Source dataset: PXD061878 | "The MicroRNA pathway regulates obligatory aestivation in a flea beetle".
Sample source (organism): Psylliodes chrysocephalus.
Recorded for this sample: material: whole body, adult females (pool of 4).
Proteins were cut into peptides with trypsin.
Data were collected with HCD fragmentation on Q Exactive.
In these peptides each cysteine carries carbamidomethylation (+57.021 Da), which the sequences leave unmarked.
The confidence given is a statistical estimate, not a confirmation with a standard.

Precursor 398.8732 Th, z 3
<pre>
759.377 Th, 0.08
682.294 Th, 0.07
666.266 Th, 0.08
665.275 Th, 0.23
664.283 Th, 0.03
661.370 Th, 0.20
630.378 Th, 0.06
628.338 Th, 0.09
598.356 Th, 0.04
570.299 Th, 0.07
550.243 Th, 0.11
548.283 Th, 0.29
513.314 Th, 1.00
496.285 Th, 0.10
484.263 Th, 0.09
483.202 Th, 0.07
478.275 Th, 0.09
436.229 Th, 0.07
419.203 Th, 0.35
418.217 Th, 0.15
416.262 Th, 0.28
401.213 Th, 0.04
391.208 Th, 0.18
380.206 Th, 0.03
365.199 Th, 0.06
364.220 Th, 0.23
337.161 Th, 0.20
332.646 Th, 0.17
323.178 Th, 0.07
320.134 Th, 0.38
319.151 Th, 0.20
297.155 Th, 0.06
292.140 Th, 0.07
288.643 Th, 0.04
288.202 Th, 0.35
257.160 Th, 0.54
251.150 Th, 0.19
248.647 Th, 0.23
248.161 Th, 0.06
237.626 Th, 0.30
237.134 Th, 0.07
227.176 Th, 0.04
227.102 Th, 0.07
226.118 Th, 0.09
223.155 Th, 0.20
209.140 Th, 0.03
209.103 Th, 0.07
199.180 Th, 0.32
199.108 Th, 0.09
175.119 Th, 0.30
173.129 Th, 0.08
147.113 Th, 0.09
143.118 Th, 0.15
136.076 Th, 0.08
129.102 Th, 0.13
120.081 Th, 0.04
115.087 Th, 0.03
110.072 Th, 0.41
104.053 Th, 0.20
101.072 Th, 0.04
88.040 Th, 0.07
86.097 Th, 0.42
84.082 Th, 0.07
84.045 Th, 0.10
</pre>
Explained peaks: 175.12: y1+ +R; 288.20: y2+ +L; 416.26: y3+ +Q; 513.31: y4+ +P; 257.16: y4++; 628.34: y5+ +D; 759.38: y6+ +M; 337.16: b3+ +QAH; 436.23: b4+ +V; 682.29: b6+ +MD; 496.29: y4-NH3+; 248.65: y4-NH3++; 319.15: b3-H2O+; 320.13: b3-NH3+; 418.22: b4-H2O+; 419.20: b4-NH3+; 550.24: b5-NH3+; 664.28: b6-H2O+; 665.28: b6-NH3+; 332.65: b6-H2O++; 101.07: a1+; 209.10: internal AH; 209.14: internal HV-CO; 226.12: internal PQ; 237.13: internal HV; 483.20: internal HVMD; 84.05: imm Q-NH3; 86.10: imm L/I; 88.04: imm D; 104.05: imm M; 110.07: imm H
Possible identities:
1. QAHVMDPQLR | confident, 99%
Chemical formula: C50H83N17O15S
Theoretical neutral mass: 1193.5975 Da
Precursor mass error: +0.2 ppm
Bonds covered: 7 of 9
From protein: Fatty acid synthase (PSYICH_LOCUS15116, A0A9P0DBQ1)
Position in protein: 87-96
Observed mass: 1193.598 Da